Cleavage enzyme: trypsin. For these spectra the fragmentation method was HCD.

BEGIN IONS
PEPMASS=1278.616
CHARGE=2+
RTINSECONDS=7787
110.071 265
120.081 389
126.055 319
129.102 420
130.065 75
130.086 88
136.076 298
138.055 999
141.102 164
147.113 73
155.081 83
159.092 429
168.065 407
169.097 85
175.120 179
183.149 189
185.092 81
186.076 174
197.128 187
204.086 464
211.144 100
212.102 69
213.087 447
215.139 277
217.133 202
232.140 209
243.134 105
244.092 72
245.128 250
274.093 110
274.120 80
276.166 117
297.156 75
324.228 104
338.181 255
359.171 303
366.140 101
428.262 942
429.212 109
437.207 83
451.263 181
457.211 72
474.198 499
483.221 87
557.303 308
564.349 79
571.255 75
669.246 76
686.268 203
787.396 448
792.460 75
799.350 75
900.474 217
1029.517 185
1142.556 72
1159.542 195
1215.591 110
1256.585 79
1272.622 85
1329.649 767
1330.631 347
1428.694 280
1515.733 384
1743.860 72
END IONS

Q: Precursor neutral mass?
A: A neutral mass of 2555.217 Da follows from (m/z − 1.00728) × 2.

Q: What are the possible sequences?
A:
  ELPDPFNDLSVGGWEITEEPVGR, probability 0.99

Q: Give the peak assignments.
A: 428.262 = y4+ | 1329.649 = y12+ | 474.198 = int. DPFN | 787.396 = y7+ | 159.092 = imm(W) | 120.081 = imm(F) | 1515.733 = y14+ | 557.303 = y5+ | 359.171 = int. PFN | 1428.694 = y13+ | 215.139 = a2+ | 900.474 = y8+ | 232.140 = y2+ | 1029.517 = y9+ | 175.120 = y1+ | 1215.591 = y10+ | 429.212 = int. WEI | 243.134 = b2+ | 1272.622 = y11+ | 437.207 = b4-H2O+ | 457.211 = int. PDPF | 1743.860 = y16+

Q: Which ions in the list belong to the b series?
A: b2.

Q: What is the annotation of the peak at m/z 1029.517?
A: Identity of m/z 1029.517: y9+ - the last 9 residues (EITEEPVGR), charge 1+.

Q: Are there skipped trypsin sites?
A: The peptide contains none.

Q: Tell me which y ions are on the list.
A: y1, y2, y4, y5, y7, y8, y9, y10, y11, y12, y13, y14 and y16.